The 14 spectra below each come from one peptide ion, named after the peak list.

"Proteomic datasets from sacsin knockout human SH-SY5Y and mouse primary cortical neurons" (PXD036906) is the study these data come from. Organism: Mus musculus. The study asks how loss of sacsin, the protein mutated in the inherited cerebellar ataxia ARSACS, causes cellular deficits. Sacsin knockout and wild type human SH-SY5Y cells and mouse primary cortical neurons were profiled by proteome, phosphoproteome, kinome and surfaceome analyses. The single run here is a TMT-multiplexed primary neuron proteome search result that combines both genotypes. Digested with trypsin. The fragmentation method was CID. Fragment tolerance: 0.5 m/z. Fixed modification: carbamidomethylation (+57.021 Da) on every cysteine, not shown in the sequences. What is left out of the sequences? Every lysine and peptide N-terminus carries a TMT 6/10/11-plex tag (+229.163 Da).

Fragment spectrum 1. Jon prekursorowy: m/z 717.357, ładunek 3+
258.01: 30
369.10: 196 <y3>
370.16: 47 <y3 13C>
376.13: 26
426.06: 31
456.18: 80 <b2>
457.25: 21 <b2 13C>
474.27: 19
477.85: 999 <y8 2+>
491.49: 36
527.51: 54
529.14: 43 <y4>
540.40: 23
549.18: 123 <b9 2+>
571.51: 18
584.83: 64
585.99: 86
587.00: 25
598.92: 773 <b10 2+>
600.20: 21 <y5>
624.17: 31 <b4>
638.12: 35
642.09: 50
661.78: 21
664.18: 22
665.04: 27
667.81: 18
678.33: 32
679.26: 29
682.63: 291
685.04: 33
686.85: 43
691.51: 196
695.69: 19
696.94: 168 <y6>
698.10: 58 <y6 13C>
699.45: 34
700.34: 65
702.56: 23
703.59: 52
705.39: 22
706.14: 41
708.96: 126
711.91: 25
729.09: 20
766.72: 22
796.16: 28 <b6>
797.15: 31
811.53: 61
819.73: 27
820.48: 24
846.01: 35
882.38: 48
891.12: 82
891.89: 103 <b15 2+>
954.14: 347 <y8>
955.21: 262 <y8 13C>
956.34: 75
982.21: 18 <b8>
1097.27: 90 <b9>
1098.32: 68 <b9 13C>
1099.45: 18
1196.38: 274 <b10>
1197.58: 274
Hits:
1. LLPAGDGEDVPCPACPPR, 99%
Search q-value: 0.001

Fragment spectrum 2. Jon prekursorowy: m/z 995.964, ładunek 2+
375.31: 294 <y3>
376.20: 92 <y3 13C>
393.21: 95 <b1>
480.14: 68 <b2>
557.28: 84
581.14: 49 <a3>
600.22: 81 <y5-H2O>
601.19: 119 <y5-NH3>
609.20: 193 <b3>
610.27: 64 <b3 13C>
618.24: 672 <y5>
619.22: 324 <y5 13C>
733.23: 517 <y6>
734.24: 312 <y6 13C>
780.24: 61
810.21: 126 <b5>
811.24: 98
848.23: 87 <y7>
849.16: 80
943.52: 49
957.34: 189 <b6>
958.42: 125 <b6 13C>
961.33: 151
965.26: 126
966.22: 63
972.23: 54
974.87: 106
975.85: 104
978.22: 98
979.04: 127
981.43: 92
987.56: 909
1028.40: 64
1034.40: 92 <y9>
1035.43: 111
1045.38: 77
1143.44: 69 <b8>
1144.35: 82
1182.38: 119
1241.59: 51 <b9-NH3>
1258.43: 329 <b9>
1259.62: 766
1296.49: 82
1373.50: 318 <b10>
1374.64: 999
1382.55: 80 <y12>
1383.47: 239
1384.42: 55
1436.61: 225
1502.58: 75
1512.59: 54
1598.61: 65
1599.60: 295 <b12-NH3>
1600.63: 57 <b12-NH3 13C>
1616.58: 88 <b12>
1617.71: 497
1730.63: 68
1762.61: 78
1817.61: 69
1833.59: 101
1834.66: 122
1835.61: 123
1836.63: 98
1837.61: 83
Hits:
1. YSESNFSVDDQDLSR, 99%
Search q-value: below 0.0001

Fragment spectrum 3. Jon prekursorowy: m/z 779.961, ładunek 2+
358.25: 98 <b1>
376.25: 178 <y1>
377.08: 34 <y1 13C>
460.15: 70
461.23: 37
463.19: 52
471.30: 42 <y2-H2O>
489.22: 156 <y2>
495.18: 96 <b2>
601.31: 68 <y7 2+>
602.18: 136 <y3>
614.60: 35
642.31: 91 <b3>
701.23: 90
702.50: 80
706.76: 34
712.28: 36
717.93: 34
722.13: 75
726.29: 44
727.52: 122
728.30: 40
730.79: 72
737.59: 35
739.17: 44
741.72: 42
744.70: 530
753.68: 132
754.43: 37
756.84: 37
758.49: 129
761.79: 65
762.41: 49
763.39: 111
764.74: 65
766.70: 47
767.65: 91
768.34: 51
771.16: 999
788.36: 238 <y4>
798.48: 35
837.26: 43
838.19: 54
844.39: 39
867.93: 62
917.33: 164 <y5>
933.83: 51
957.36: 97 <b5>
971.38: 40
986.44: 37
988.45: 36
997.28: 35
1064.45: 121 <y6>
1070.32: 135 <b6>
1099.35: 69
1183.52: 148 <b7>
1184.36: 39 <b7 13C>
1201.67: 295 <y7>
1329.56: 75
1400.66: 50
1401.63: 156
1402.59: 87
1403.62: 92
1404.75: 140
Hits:
1. QHFEWLLK, 99%
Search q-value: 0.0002

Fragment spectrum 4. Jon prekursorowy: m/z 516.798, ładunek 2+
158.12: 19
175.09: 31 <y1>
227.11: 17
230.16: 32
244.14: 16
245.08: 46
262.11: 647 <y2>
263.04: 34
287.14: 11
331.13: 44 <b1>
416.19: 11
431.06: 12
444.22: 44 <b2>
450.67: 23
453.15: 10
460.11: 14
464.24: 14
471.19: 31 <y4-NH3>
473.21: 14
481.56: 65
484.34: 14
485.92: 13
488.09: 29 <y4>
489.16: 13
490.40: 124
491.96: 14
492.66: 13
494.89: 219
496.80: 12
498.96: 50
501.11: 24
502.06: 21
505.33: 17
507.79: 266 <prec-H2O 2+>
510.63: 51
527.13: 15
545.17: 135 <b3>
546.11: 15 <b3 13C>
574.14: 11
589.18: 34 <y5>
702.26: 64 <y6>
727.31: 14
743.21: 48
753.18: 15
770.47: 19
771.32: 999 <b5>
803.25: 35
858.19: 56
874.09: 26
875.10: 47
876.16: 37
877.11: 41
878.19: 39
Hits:
1. TITPESR, 95%
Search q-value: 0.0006

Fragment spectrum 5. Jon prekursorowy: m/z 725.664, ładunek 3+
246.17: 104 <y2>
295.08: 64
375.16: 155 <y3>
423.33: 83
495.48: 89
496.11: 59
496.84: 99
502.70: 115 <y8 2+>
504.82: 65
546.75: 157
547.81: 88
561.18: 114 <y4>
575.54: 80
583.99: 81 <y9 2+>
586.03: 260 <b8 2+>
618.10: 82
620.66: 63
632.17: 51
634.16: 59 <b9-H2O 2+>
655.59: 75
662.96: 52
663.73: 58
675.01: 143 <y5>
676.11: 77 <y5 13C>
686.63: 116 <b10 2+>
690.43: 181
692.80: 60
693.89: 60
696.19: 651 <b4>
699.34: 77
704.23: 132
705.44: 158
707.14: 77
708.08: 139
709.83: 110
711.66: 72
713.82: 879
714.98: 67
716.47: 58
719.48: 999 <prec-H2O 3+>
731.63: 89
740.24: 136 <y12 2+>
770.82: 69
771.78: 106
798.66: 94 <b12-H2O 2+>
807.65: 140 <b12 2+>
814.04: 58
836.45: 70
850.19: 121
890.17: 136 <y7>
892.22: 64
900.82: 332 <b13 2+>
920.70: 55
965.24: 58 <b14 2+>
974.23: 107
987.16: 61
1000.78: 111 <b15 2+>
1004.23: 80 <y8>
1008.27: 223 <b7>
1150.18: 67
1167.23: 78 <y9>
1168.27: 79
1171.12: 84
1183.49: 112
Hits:
1. DGYMPSQYNSQNWEAR, 99%
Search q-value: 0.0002

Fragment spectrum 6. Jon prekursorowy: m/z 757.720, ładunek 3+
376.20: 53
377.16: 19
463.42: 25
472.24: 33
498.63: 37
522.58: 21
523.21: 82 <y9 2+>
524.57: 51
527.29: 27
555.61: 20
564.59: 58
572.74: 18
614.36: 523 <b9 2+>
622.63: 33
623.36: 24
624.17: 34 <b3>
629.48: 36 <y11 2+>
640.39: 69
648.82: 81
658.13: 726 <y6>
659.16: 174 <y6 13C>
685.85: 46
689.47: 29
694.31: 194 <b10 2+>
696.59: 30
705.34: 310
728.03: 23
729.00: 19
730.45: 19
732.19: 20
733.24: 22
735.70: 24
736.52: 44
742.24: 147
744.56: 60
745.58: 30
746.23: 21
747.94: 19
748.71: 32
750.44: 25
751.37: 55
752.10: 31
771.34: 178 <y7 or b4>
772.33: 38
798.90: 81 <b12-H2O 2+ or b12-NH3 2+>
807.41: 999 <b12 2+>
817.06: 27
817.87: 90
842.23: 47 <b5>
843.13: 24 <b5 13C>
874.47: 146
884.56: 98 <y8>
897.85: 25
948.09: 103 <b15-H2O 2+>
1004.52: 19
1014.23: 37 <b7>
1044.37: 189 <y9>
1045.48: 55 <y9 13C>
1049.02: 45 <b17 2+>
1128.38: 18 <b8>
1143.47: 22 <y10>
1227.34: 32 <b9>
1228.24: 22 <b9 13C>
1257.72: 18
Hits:
1. SFCFATANVCLLPDSLAR, 90%
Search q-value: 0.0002

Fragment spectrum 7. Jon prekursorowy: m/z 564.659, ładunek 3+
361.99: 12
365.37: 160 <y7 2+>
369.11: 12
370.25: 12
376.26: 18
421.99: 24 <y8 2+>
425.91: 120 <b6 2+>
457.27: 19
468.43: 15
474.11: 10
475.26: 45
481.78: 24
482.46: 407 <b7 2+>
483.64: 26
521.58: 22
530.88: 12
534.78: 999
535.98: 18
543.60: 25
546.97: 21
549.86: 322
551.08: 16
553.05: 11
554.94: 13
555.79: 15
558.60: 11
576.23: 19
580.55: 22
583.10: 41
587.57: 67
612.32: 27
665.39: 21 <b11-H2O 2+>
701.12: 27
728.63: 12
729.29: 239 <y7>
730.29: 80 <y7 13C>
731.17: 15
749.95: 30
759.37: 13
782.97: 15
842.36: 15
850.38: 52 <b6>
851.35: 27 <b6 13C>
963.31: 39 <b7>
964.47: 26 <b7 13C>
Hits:
1. LNPPAQLPASEGLR, 90%
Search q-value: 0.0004

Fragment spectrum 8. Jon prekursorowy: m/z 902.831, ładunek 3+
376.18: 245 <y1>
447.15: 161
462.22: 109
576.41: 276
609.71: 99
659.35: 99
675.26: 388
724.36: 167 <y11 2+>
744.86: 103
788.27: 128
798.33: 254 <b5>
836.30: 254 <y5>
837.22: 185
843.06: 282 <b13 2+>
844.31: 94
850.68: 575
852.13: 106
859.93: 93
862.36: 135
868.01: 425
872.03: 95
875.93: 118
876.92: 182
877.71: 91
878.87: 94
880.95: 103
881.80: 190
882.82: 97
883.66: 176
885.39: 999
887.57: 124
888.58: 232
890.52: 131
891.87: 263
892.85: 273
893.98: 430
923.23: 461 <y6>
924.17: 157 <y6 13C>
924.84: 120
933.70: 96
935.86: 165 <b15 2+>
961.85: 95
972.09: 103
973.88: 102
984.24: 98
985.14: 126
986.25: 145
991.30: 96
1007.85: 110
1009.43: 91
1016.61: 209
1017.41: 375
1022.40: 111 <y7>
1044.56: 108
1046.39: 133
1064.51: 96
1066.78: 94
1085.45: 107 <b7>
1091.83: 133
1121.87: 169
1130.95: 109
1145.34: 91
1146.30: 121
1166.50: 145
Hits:
1. LIQTIWTSSPNDVVSPSEFK, 90%
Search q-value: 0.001

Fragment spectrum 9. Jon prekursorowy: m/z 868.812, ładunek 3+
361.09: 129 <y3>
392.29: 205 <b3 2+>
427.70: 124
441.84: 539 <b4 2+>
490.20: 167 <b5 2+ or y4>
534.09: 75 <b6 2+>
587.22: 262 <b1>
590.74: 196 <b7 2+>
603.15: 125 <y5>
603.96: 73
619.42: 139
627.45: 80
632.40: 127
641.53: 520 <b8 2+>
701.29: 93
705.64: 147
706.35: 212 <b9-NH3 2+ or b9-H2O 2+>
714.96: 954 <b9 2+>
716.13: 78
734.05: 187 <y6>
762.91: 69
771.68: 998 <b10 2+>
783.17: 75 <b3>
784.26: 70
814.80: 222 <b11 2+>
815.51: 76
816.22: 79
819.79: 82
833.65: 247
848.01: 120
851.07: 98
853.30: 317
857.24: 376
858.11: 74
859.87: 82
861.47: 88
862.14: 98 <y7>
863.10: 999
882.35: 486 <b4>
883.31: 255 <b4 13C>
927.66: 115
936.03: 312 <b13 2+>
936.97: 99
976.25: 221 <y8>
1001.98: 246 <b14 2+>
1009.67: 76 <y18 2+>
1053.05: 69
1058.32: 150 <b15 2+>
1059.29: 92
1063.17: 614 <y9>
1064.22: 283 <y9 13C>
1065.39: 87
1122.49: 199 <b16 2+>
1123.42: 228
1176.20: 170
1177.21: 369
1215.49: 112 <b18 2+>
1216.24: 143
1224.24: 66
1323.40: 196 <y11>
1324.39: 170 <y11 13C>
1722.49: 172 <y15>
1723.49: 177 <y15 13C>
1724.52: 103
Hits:
1. KPVVPSNTFLSNQMLEGER, 99%
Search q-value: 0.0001

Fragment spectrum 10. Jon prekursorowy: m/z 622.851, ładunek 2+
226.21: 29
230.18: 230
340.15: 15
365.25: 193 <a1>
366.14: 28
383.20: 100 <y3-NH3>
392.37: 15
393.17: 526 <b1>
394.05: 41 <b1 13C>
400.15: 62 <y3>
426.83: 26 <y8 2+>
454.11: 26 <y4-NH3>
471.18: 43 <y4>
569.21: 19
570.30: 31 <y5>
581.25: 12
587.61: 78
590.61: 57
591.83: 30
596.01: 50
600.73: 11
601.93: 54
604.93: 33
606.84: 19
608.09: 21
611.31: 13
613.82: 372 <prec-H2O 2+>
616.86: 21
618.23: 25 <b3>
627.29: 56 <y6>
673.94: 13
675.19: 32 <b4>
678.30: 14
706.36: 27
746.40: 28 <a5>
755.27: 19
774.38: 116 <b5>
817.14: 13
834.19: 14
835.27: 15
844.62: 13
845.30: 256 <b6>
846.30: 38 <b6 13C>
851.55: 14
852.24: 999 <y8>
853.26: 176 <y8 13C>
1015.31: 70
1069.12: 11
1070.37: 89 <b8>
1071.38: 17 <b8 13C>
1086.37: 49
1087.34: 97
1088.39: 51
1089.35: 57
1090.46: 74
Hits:
1. YPQGVAPQR, 99%
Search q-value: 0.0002

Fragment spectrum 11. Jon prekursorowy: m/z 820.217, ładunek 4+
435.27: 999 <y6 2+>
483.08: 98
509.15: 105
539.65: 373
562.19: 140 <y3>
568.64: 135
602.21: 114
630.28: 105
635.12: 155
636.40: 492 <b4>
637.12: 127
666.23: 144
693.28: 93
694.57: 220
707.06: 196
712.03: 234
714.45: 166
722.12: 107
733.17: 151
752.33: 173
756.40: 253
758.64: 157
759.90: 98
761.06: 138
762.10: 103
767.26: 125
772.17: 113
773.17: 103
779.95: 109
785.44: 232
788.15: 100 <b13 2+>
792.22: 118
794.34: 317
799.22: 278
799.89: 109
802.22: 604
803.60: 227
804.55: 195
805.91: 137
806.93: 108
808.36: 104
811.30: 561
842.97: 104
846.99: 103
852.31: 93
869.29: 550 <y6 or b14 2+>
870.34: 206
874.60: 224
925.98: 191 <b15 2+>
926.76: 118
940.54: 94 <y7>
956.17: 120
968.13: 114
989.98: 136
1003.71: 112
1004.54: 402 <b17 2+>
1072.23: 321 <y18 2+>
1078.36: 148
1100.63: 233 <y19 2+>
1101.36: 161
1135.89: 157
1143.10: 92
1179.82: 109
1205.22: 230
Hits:
1. VPLPSEILGPVDQYLGVPYAAPPIGEK, 90%
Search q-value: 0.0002

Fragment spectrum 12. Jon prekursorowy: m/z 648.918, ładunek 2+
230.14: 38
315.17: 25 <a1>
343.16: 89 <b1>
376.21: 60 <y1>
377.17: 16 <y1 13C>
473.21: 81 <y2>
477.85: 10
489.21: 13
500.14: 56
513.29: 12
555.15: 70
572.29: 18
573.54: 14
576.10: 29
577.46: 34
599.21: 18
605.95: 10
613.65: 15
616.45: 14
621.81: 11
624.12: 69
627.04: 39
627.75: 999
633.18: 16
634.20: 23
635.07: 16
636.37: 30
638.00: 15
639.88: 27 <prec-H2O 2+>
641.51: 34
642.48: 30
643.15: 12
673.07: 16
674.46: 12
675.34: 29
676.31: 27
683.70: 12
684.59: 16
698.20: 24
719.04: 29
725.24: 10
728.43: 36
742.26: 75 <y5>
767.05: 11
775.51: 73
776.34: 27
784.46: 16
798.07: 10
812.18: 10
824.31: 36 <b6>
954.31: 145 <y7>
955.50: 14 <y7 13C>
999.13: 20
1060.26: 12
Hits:
1. IPDGIVPK, 90%
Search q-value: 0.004

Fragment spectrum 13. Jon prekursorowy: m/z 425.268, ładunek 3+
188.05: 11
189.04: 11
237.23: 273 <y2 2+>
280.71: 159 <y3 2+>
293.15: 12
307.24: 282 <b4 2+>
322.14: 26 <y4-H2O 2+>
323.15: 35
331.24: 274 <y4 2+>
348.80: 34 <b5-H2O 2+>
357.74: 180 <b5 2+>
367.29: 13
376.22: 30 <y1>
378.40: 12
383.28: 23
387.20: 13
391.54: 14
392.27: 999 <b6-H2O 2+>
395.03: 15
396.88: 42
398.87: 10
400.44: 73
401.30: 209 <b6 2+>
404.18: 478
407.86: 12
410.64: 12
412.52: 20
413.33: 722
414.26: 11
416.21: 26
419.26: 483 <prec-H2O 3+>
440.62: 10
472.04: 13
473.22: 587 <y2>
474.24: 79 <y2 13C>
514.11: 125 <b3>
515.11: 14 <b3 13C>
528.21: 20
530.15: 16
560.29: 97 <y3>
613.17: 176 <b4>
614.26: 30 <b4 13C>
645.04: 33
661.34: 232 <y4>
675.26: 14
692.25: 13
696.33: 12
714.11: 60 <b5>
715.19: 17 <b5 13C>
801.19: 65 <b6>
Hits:
1. ANVVTSPK, 98%
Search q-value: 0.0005

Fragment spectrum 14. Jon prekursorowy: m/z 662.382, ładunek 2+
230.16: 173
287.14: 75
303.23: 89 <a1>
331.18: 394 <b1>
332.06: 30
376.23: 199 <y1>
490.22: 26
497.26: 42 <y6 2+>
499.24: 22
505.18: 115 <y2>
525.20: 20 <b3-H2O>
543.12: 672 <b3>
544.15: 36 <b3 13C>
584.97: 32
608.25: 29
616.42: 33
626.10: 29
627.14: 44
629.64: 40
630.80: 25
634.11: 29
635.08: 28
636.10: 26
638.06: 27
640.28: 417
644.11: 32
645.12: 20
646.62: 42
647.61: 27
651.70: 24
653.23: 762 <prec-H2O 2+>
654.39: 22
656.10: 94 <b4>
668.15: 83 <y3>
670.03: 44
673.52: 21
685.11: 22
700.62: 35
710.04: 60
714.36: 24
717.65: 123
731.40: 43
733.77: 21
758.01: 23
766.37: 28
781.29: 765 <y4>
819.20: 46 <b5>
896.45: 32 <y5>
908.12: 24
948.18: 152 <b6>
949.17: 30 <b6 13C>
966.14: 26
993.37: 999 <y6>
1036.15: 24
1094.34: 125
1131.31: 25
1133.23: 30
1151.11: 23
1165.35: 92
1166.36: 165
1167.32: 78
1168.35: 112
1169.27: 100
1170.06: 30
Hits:
1. TPDLYEK, 99%
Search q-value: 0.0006